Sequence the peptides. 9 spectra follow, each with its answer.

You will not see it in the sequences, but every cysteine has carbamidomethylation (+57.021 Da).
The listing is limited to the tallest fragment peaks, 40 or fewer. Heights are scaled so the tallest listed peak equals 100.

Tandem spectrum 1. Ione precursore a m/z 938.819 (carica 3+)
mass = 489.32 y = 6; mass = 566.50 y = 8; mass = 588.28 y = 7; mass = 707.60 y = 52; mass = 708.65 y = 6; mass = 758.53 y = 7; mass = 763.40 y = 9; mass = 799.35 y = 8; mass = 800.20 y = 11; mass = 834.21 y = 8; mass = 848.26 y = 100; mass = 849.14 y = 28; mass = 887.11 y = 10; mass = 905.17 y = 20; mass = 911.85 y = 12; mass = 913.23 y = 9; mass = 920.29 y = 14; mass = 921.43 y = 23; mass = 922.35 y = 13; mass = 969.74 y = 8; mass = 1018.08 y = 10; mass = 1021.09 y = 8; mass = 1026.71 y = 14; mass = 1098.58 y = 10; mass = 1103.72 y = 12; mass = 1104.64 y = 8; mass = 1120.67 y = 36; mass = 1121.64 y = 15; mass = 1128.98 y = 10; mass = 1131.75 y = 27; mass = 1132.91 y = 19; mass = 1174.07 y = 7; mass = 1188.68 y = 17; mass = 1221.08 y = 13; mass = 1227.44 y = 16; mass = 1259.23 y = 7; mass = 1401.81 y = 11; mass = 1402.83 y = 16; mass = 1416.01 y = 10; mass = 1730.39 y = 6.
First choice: AGSFSSLLDQNPPSPGQPTAIFLLSNR (high)
Calculated mass: 2813.4348 Da | Share of listed intensity explained: 56% | Backbone bonds with an ion: 7 of 26
Peak labels:
mass = 489.32 y = 6 annotation = y4+; mass = 566.50 y = 8 annotation = y10++; mass = 588.28 y = 7 annotation = unassigned; mass = 707.60 y = 52 annotation = y13++; mass = 708.65 y = 6 annotation = unassigned; mass = 758.53 y = 7 annotation = unassigned; mass = 763.40 y = 9 annotation = b8+; mass = 799.35 y = 8 annotation = y15++; mass = 800.20 y = 11 annotation = unassigned; mass = 834.21 y = 8 annotation = unassigned; mass = 848.26 y = 100 annotation = y16++; mass = 849.14 y = 28 annotation = unassigned; mass = 887.11 y = 10 annotation = unassigned; mass = 905.17 y = 20 annotation = y17++; mass = 911.85 y = 12 annotation = unassigned; mass = 913.23 y = 9 annotation = unassigned; mass = 920.29 y = 14 annotation = unassigned; mass = 921.43 y = 23 annotation = unassigned; mass = 922.35 y = 13 annotation = unassigned; mass = 969.74 y = 8 annotation = unassigned; mass = 1018.08 y = 10 annotation = unassigned; mass = 1021.09 y = 8 annotation = unassigned; mass = 1026.71 y = 14 annotation = y19++; mass = 1098.58 y = 10 annotation = unassigned; mass = 1103.72 y = 12 annotation = b11-NH3+; mass = 1104.64 y = 8 annotation = b11-NH3+ M+1; mass = 1120.67 y = 36 annotation = b11+; mass = 1121.64 y = 15 annotation = b11+ M+1; mass = 1128.98 y = 10 annotation = unassigned; mass = 1131.75 y = 27 annotation = y10+; mass = 1132.91 y = 19 annotation = y10+ M+1; mass = 1174.07 y = 7 annotation = y22-H2O++; mass = 1188.68 y = 17 annotation = unassigned; mass = 1221.08 y = 13 annotation = unassigned; mass = 1227.44 y = 16 annotation = unassigned; mass = 1259.23 y = 7 annotation = unassigned; mass = 1401.81 y = 11 annotation = b14+; mass = 1402.83 y = 16 annotation = unassigned; mass = 1416.01 y = 10 annotation = unassigned; mass = 1730.39 y = 6 annotation = unassigned.

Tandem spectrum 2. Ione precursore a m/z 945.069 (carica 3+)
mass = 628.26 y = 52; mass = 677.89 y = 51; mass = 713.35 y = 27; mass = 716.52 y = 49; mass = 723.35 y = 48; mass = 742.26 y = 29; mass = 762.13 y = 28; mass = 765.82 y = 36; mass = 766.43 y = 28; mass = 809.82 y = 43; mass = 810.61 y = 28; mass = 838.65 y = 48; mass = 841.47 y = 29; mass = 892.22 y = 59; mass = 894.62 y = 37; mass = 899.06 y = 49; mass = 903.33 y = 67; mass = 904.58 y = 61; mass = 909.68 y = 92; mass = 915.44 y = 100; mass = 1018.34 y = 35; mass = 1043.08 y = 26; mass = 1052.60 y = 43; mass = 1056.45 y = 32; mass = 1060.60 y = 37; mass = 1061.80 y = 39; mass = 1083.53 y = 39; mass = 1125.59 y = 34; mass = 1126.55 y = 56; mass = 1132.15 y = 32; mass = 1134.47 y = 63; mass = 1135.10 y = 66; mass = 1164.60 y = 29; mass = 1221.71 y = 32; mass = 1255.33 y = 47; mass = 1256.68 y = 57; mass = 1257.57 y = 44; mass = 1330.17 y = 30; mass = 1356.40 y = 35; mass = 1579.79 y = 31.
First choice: SSDYIFNVM[+15.9949]DYGAVGDGSTDDTNAFR (high)
Calculated mass: 2832.1821 Da | Share of listed intensity explained: 26% | Backbone bonds with an ion: 8 of 25
Peak labels:
mass = 628.26 y = 52 annotation = unassigned; mass = 677.89 y = 51 annotation = y13++; mass = 713.35 y = 27 annotation = b6+ or y14++; mass = 716.52 y = 49 annotation = unassigned; mass = 723.35 y = 48 annotation = y6+; mass = 742.26 y = 29 annotation = y15++; mass = 762.13 y = 28 annotation = unassigned; mass = 765.82 y = 36 annotation = unassigned; mass = 766.43 y = 28 annotation = unassigned; mass = 809.82 y = 43 annotation = unassigned; mass = 810.61 y = 28 annotation = unassigned; mass = 838.65 y = 48 annotation = unassigned; mass = 841.47 y = 29 annotation = unassigned; mass = 892.22 y = 59 annotation = unassigned; mass = 894.62 y = 37 annotation = unassigned; mass = 899.06 y = 49 annotation = unassigned; mass = 903.33 y = 67 annotation = unassigned; mass = 904.58 y = 61 annotation = b17++; mass = 909.68 y = 92 annotation = unassigned; mass = 915.44 y = 100 annotation = unassigned; mass = 1018.34 y = 35 annotation = unassigned; mass = 1043.08 y = 26 annotation = unassigned; mass = 1052.60 y = 43 annotation = unassigned; mass = 1056.45 y = 32 annotation = unassigned; mass = 1060.60 y = 37 annotation = unassigned; mass = 1061.80 y = 39 annotation = unassigned; mass = 1083.53 y = 39 annotation = y10+; mass = 1125.59 y = 34 annotation = unassigned; mass = 1126.55 y = 56 annotation = unassigned; mass = 1132.15 y = 32 annotation = unassigned; mass = 1134.47 y = 63 annotation = y21++; mass = 1135.10 y = 66 annotation = unassigned; mass = 1164.60 y = 29 annotation = unassigned; mass = 1221.71 y = 32 annotation = unassigned; mass = 1255.33 y = 47 annotation = y12+; mass = 1256.68 y = 57 annotation = b24++; mass = 1257.57 y = 44 annotation = unassigned; mass = 1330.17 y = 30 annotation = y24++ or b25++; mass = 1356.40 y = 35 annotation = unassigned; mass = 1579.79 y = 31 annotation = unassigned.

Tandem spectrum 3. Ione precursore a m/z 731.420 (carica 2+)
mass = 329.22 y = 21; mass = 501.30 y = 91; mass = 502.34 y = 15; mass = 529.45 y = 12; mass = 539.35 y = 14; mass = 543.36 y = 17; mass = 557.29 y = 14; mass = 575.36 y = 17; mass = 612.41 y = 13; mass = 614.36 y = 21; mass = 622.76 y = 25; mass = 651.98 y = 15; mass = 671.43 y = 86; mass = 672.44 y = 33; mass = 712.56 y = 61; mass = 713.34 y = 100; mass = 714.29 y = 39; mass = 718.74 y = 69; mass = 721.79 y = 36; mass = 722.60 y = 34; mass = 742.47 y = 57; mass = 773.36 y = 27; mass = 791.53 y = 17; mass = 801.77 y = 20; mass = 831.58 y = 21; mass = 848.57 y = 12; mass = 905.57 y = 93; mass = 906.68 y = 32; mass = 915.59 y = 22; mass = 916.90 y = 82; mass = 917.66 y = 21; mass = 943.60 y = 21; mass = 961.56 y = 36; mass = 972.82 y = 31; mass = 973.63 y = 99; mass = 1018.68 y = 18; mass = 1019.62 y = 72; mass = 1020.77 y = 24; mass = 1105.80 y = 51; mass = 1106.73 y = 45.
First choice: LSGVSLYAGLPLSGK (very high)
Calculated mass: 1460.8239 Da | Share of listed intensity explained: 47% | Backbone bonds with an ion: 7 of 14
Peak labels:
mass = 329.22 y = 21 annotation = a4+; mass = 501.30 y = 91 annotation = y5+; mass = 502.34 y = 15 annotation = y5+ M+1; mass = 529.45 y = 12 annotation = a6+; mass = 539.35 y = 14 annotation = b6-H2O+; mass = 543.36 y = 17 annotation = unassigned; mass = 557.29 y = 14 annotation = b6+; mass = 575.36 y = 17 annotation = unassigned; mass = 612.41 y = 13 annotation = unassigned; mass = 614.36 y = 21 annotation = y6+; mass = 622.76 y = 25 annotation = unassigned; mass = 651.98 y = 15 annotation = unassigned; mass = 671.43 y = 86 annotation = y7+; mass = 672.44 y = 33 annotation = y7+ M+1; mass = 712.56 y = 61 annotation = unassigned; mass = 713.34 y = 100 annotation = unassigned; mass = 714.29 y = 39 annotation = unassigned; mass = 718.74 y = 69 annotation = unassigned; mass = 721.79 y = 36 annotation = unassigned; mass = 722.60 y = 34 annotation = unassigned; mass = 742.47 y = 57 annotation = y8+; mass = 773.36 y = 27 annotation = b8-H2O+; mass = 791.53 y = 17 annotation = b8+; mass = 801.77 y = 20 annotation = unassigned; mass = 831.58 y = 21 annotation = unassigned; mass = 848.57 y = 12 annotation = b9+; mass = 905.57 y = 93 annotation = y9+; mass = 906.68 y = 32 annotation = y9+ M+1; mass = 915.59 y = 22 annotation = unassigned; mass = 916.90 y = 82 annotation = unassigned; mass = 917.66 y = 21 annotation = unassigned; mass = 943.60 y = 21 annotation = b10-H2O+; mass = 961.56 y = 36 annotation = b10+; mass = 972.82 y = 31 annotation = unassigned; mass = 973.63 y = 99 annotation = unassigned; mass = 1018.68 y = 18 annotation = y10+; mass = 1019.62 y = 72 annotation = unassigned; mass = 1020.77 y = 24 annotation = unassigned; mass = 1105.80 y = 51 annotation = y11+; mass = 1106.73 y = 45 annotation = y11+ M+1.

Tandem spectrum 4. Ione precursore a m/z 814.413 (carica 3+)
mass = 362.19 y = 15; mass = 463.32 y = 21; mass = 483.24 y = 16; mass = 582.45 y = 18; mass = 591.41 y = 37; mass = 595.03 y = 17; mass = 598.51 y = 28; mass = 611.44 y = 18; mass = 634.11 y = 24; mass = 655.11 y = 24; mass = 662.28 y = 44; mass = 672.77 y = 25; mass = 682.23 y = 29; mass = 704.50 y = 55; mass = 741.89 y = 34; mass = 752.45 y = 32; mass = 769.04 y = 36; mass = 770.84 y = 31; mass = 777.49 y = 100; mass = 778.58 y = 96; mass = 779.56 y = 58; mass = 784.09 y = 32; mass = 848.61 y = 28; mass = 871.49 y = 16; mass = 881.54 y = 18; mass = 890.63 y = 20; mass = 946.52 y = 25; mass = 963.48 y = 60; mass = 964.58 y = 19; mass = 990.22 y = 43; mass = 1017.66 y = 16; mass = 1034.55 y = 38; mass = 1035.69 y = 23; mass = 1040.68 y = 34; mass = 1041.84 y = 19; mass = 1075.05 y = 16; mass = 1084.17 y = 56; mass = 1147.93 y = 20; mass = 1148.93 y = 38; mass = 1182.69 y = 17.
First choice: THSSQGVSAGGVILLADADAQTSGAK (high)
Calculated mass: 2440.2194 Da | Share of listed intensity explained: 57% | Backbone bonds with an ion: 10 of 25
Peak labels:
mass = 362.19 y = 15 annotation = y4+; mass = 463.32 y = 21 annotation = y5+; mass = 483.24 y = 16 annotation = unassigned; mass = 582.45 y = 18 annotation = b13-H2O++; mass = 591.41 y = 37 annotation = y6+; mass = 595.03 y = 17 annotation = unassigned; mass = 598.51 y = 28 annotation = b6+; mass = 611.44 y = 18 annotation = unassigned; mass = 634.11 y = 24 annotation = unassigned; mass = 655.11 y = 24 annotation = unassigned; mass = 662.28 y = 44 annotation = y7+; mass = 672.77 y = 25 annotation = unassigned; mass = 682.23 y = 29 annotation = unassigned; mass = 704.50 y = 55 annotation = b15++; mass = 741.89 y = 34 annotation = unassigned; mass = 752.45 y = 32 annotation = unassigned; mass = 769.04 y = 36 annotation = unassigned; mass = 770.84 y = 31 annotation = unassigned; mass = 777.49 y = 100 annotation = y8+; mass = 778.58 y = 96 annotation = unassigned; mass = 779.56 y = 58 annotation = unassigned; mass = 784.09 y = 32 annotation = unassigned; mass = 848.61 y = 28 annotation = y9+; mass = 871.49 y = 16 annotation = unassigned; mass = 881.54 y = 18 annotation = b19-H2O++; mass = 890.63 y = 20 annotation = b19++; mass = 946.52 y = 25 annotation = y10-NH3+; mass = 963.48 y = 60 annotation = y10+; mass = 964.58 y = 19 annotation = y10+ M+1; mass = 990.22 y = 43 annotation = b21++; mass = 1017.66 y = 16 annotation = y11-NH3+; mass = 1034.55 y = 38 annotation = y11+; mass = 1035.69 y = 23 annotation = y11+ M+1; mass = 1040.68 y = 34 annotation = b22++; mass = 1041.84 y = 19 annotation = unassigned; mass = 1075.05 y = 16 annotation = b23-H2O++; mass = 1084.17 y = 56 annotation = b23++; mass = 1147.93 y = 20 annotation = b25++ or y12+; mass = 1148.93 y = 38 annotation = unassigned; mass = 1182.69 y = 17 annotation = unassigned.

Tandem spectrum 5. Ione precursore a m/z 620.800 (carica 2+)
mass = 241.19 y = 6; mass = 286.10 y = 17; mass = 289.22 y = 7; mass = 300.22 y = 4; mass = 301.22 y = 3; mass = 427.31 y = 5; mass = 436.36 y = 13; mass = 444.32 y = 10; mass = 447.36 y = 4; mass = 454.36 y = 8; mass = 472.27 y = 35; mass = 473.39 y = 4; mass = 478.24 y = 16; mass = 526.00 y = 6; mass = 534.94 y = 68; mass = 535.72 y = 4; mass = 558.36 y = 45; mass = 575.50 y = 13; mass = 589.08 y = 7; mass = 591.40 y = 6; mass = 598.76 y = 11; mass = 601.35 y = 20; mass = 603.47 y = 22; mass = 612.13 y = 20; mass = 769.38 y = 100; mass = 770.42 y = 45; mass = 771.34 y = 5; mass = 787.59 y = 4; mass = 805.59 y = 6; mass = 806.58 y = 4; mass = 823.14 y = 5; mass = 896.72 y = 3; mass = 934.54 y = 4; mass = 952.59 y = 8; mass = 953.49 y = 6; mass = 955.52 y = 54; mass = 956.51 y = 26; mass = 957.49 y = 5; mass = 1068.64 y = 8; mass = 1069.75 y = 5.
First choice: TALWFWM[+15.9949]NR (very high)
Calculated mass: 1239.5859 Da | Share of listed intensity explained: 76% | Backbone bonds with an ion: 5 of 8
Peak labels:
mass = 241.19 y = 6 annotation = unassigned; mass = 286.10 y = 17 annotation = b3+; mass = 289.22 y = 7 annotation = y2+; mass = 300.22 y = 4 annotation = unassigned; mass = 301.22 y = 3 annotation = unassigned; mass = 427.31 y = 5 annotation = unassigned; mass = 436.36 y = 13 annotation = y3+; mass = 444.32 y = 10 annotation = a4+; mass = 447.36 y = 4 annotation = unassigned; mass = 454.36 y = 8 annotation = b4-H2O+; mass = 472.27 y = 35 annotation = b4+; mass = 473.39 y = 4 annotation = b4+ M+1; mass = 478.24 y = 16 annotation = y6++; mass = 526.00 y = 6 annotation = unassigned; mass = 534.94 y = 68 annotation = y7++; mass = 535.72 y = 4 annotation = unassigned; mass = 558.36 y = 45 annotation = unassigned; mass = 575.50 y = 13 annotation = unassigned; mass = 589.08 y = 7 annotation = unassigned; mass = 591.40 y = 6 annotation = a5+; mass = 598.76 y = 11 annotation = unassigned; mass = 601.35 y = 20 annotation = b5-H2O+; mass = 603.47 y = 22 annotation = unassigned; mass = 612.13 y = 20 annotation = precursor-H2O++; mass = 769.38 y = 100 annotation = y5+; mass = 770.42 y = 45 annotation = y5+ M+1; mass = 771.34 y = 5 annotation = unassigned; mass = 787.59 y = 4 annotation = b6-H2O+; mass = 805.59 y = 6 annotation = b6+; mass = 806.58 y = 4 annotation = unassigned; mass = 823.14 y = 5 annotation = unassigned; mass = 896.72 y = 3 annotation = unassigned; mass = 934.54 y = 4 annotation = b7-H2O+; mass = 952.59 y = 8 annotation = b7+; mass = 953.49 y = 6 annotation = b7+ M+1; mass = 955.52 y = 54 annotation = y6+; mass = 956.51 y = 26 annotation = y6+ M+1; mass = 957.49 y = 5 annotation = unassigned; mass = 1068.64 y = 8 annotation = y7+; mass = 1069.75 y = 5 annotation = y7+ M+1.

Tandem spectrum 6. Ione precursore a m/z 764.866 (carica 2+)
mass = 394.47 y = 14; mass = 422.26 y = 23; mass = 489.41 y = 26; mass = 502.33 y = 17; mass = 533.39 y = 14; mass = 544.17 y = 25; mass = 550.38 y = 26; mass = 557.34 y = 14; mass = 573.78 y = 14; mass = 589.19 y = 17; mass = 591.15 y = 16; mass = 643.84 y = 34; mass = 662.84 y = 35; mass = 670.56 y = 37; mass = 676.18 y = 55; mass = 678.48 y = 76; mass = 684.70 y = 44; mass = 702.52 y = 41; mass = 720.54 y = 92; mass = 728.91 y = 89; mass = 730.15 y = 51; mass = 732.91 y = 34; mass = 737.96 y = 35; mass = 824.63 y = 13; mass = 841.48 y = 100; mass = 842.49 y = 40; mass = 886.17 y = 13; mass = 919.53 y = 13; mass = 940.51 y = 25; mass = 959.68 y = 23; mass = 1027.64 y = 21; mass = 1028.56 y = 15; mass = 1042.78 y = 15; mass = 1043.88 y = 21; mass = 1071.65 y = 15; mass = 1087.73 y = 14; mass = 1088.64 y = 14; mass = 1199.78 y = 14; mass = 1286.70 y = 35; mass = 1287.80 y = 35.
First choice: IESGDSVYQQFQK (very high)
Calculated mass: 1527.7205 Da | Share of listed intensity explained: 39% | Backbone bonds with an ion: 8 of 12
Peak labels:
mass = 394.47 y = 14 annotation = unassigned; mass = 422.26 y = 23 annotation = y3+; mass = 489.41 y = 26 annotation = unassigned; mass = 502.33 y = 17 annotation = b5+; mass = 533.39 y = 14 annotation = y4-NH3+; mass = 544.17 y = 25 annotation = unassigned; mass = 550.38 y = 26 annotation = y4+; mass = 557.34 y = 14 annotation = unassigned; mass = 573.78 y = 14 annotation = unassigned; mass = 589.19 y = 17 annotation = b6+; mass = 591.15 y = 16 annotation = unassigned; mass = 643.84 y = 34 annotation = y11++; mass = 662.84 y = 35 annotation = unassigned; mass = 670.56 y = 37 annotation = unassigned; mass = 676.18 y = 55 annotation = unassigned; mass = 678.48 y = 76 annotation = y5+; mass = 684.70 y = 44 annotation = unassigned; mass = 702.52 y = 41 annotation = unassigned; mass = 720.54 y = 92 annotation = unassigned; mass = 728.91 y = 89 annotation = unassigned; mass = 730.15 y = 51 annotation = unassigned; mass = 732.91 y = 34 annotation = unassigned; mass = 737.96 y = 35 annotation = unassigned; mass = 824.63 y = 13 annotation = unassigned; mass = 841.48 y = 100 annotation = y6+; mass = 842.49 y = 40 annotation = y6+ M+1; mass = 886.17 y = 13 annotation = unassigned; mass = 919.53 y = 13 annotation = unassigned; mass = 940.51 y = 25 annotation = y7+; mass = 959.68 y = 23 annotation = unassigned; mass = 1027.64 y = 21 annotation = y8+; mass = 1028.56 y = 15 annotation = y8+ M+1; mass = 1042.78 y = 15 annotation = unassigned; mass = 1043.88 y = 21 annotation = unassigned; mass = 1071.65 y = 15 annotation = unassigned; mass = 1087.73 y = 14 annotation = unassigned; mass = 1088.64 y = 14 annotation = unassigned; mass = 1199.78 y = 14 annotation = y10+; mass = 1286.70 y = 35 annotation = y11+; mass = 1287.80 y = 35 annotation = y11+ M+1.

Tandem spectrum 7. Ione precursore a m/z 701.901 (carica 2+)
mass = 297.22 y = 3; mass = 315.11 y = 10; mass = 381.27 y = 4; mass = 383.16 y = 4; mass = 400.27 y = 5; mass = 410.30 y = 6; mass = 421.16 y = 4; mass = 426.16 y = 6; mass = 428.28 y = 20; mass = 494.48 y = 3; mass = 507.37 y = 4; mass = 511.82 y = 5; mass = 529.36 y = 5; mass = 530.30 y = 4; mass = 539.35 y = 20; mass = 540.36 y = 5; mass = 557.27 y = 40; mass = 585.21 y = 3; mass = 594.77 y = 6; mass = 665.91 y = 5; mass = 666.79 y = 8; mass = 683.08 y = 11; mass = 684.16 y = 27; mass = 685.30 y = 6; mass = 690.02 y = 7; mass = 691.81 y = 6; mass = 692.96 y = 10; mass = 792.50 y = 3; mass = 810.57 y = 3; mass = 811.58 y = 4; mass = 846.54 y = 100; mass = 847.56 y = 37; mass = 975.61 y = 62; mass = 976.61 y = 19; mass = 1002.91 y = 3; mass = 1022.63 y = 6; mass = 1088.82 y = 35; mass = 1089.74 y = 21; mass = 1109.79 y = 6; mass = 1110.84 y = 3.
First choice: SGAVLEPGVVLSFK (very high)
Calculated mass: 1401.7868 Da | Share of listed intensity explained: 79% | Backbone bonds with an ion: 7 of 13
Peak labels:
mass = 297.22 y = 3 annotation = b4-H2O+; mass = 315.11 y = 10 annotation = b4+; mass = 381.27 y = 4 annotation = y3+; mass = 383.16 y = 4 annotation = unassigned; mass = 400.27 y = 5 annotation = a5+; mass = 410.30 y = 6 annotation = b5-H2O+; mass = 421.16 y = 4 annotation = unassigned; mass = 426.16 y = 6 annotation = unassigned; mass = 428.28 y = 20 annotation = b5+; mass = 494.48 y = 3 annotation = y4+; mass = 507.37 y = 4 annotation = unassigned; mass = 511.82 y = 5 annotation = unassigned; mass = 529.36 y = 5 annotation = a6+; mass = 530.30 y = 4 annotation = unassigned; mass = 539.35 y = 20 annotation = b6-H2O+; mass = 540.36 y = 5 annotation = b6-H2O+ M+1; mass = 557.27 y = 40 annotation = b6+; mass = 585.21 y = 3 annotation = unassigned; mass = 594.77 y = 6 annotation = unassigned; mass = 665.91 y = 5 annotation = unassigned; mass = 666.79 y = 8 annotation = unassigned; mass = 683.08 y = 11 annotation = unassigned; mass = 684.16 y = 27 annotation = unassigned; mass = 685.30 y = 6 annotation = unassigned; mass = 690.02 y = 7 annotation = unassigned; mass = 691.81 y = 6 annotation = unassigned; mass = 692.96 y = 10 annotation = precursor-H2O++; mass = 792.50 y = 3 annotation = b9-H2O+; mass = 810.57 y = 3 annotation = b9+; mass = 811.58 y = 4 annotation = unassigned; mass = 846.54 y = 100 annotation = y8+; mass = 847.56 y = 37 annotation = y8+ M+1; mass = 975.61 y = 62 annotation = y9+; mass = 976.61 y = 19 annotation = y9+ M+1; mass = 1002.91 y = 3 annotation = unassigned; mass = 1022.63 y = 6 annotation = b11+; mass = 1088.82 y = 35 annotation = y10+; mass = 1089.74 y = 21 annotation = y10+ M+1; mass = 1109.79 y = 6 annotation = b12+; mass = 1110.84 y = 3 annotation = b12+ M+1.

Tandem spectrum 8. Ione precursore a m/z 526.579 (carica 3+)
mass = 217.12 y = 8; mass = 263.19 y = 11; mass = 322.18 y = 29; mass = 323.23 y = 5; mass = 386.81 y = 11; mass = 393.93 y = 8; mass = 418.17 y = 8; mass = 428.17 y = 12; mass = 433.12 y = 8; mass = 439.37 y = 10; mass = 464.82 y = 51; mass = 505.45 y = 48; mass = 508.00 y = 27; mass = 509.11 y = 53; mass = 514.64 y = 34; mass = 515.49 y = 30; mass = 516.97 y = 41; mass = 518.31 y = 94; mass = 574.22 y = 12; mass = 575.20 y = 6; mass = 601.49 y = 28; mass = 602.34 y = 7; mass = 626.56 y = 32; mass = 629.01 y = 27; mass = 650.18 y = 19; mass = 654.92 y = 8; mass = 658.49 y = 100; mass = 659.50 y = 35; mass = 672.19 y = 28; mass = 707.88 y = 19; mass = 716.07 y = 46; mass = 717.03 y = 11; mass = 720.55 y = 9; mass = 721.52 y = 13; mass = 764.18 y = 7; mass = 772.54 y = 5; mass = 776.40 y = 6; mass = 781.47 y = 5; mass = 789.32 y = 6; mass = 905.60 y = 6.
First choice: FDNCIGVVVHDM[+15.9949]R (very high)
Calculated mass: 1576.7126 Da | Share of listed intensity explained: 40% | Backbone bonds with an ion: 8 of 12
Peak labels:
mass = 217.12 y = 8 annotation = unassigned; mass = 263.19 y = 11 annotation = b2+; mass = 322.18 y = 29 annotation = y2+; mass = 323.23 y = 5 annotation = unassigned; mass = 386.81 y = 11 annotation = y6++; mass = 393.93 y = 8 annotation = unassigned; mass = 418.17 y = 8 annotation = unassigned; mass = 428.17 y = 12 annotation = unassigned; mass = 433.12 y = 8 annotation = unassigned; mass = 439.37 y = 10 annotation = y11+++; mass = 464.82 y = 51 annotation = y8++; mass = 505.45 y = 48 annotation = unassigned; mass = 508.00 y = 27 annotation = unassigned; mass = 509.11 y = 53 annotation = unassigned; mass = 514.64 y = 34 annotation = unassigned; mass = 515.49 y = 30 annotation = unassigned; mass = 516.97 y = 41 annotation = unassigned; mass = 518.31 y = 94 annotation = unassigned; mass = 574.22 y = 12 annotation = y4+; mass = 575.20 y = 6 annotation = y4+ M+1; mass = 601.49 y = 28 annotation = y10++; mass = 602.34 y = 7 annotation = unassigned; mass = 626.56 y = 32 annotation = unassigned; mass = 629.01 y = 27 annotation = b11++; mass = 650.18 y = 19 annotation = b5+; mass = 654.92 y = 8 annotation = unassigned; mass = 658.49 y = 100 annotation = y11++; mass = 659.50 y = 35 annotation = unassigned; mass = 672.19 y = 28 annotation = unassigned; mass = 707.88 y = 19 annotation = unassigned; mass = 716.07 y = 46 annotation = y12++; mass = 717.03 y = 11 annotation = unassigned; mass = 720.55 y = 9 annotation = unassigned; mass = 721.52 y = 13 annotation = unassigned; mass = 764.18 y = 7 annotation = unassigned; mass = 772.54 y = 5 annotation = y6+; mass = 776.40 y = 6 annotation = unassigned; mass = 781.47 y = 5 annotation = unassigned; mass = 789.32 y = 6 annotation = b7-NH3+; mass = 905.60 y = 6 annotation = b8+.

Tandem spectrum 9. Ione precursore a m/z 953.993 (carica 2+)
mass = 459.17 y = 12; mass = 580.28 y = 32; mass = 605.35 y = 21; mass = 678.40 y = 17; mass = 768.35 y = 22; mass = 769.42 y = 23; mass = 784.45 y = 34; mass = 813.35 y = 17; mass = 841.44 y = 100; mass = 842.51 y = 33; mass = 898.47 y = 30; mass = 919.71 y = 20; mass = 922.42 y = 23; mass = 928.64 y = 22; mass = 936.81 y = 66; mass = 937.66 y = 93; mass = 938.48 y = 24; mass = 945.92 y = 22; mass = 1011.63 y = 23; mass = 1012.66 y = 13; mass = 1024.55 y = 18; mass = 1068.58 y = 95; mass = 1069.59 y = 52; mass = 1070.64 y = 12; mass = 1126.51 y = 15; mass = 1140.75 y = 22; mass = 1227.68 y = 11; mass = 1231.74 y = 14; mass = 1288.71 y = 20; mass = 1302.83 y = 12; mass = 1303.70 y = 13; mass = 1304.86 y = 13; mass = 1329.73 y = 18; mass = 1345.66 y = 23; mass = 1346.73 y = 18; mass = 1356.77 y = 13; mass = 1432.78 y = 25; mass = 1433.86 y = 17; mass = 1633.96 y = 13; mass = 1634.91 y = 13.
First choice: LLVIIESDQGAYTAEER (high)
Calculated mass: 1905.9684 Da | Share of listed intensity explained: 25% | Backbone bonds with an ion: 6 of 16
Peak labels:
mass = 459.17 y = 12 annotation = unassigned; mass = 580.28 y = 32 annotation = unassigned; mass = 605.35 y = 21 annotation = y5+; mass = 678.40 y = 17 annotation = y12++; mass = 768.35 y = 22 annotation = y6+; mass = 769.42 y = 23 annotation = unassigned; mass = 784.45 y = 34 annotation = unassigned; mass = 813.35 y = 17 annotation = unassigned; mass = 841.44 y = 100 annotation = unassigned; mass = 842.51 y = 33 annotation = unassigned; mass = 898.47 y = 30 annotation = unassigned; mass = 919.71 y = 20 annotation = unassigned; mass = 922.42 y = 23 annotation = unassigned; mass = 928.64 y = 22 annotation = unassigned; mass = 936.81 y = 66 annotation = unassigned; mass = 937.66 y = 93 annotation = unassigned; mass = 938.48 y = 24 annotation = unassigned; mass = 945.92 y = 22 annotation = unassigned; mass = 1011.63 y = 23 annotation = b9+; mass = 1012.66 y = 13 annotation = b9+ M+1; mass = 1024.55 y = 18 annotation = y9+; mass = 1068.58 y = 95 annotation = b10+; mass = 1069.59 y = 52 annotation = b10+ M+1; mass = 1070.64 y = 12 annotation = unassigned; mass = 1126.51 y = 15 annotation = unassigned; mass = 1140.75 y = 22 annotation = unassigned; mass = 1227.68 y = 11 annotation = unassigned; mass = 1231.74 y = 14 annotation = unassigned; mass = 1288.71 y = 20 annotation = unassigned; mass = 1302.83 y = 12 annotation = b12+; mass = 1303.70 y = 13 annotation = unassigned; mass = 1304.86 y = 13 annotation = unassigned; mass = 1329.73 y = 18 annotation = unassigned; mass = 1345.66 y = 23 annotation = unassigned; mass = 1346.73 y = 18 annotation = unassigned; mass = 1356.77 y = 13 annotation = unassigned; mass = 1432.78 y = 25 annotation = unassigned; mass = 1433.86 y = 17 annotation = unassigned; mass = 1633.96 y = 13 annotation = unassigned; mass = 1634.91 y = 13 annotation = unassigned.

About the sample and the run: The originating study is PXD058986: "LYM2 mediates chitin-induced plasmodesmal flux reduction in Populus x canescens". Sample source (organism): Populus tremula x Populus alba. Leaf extract chitin magnetic-bead pull-down, SDS-PAGE, excised gel region in-gel trypsin digest, C18 stage tip; nanoLC on Acclaim PepMap RSLC, Orbitrap Velos Pro, data-dependent top15 CID in ion trap (MaxQuant peak lists). The digesting enzyme was trypsin. Tandem mass spectra were obtained on LTQ Orbitrap Velos. Fragments were measured at unit resolution, so match them within 0.5 m/z.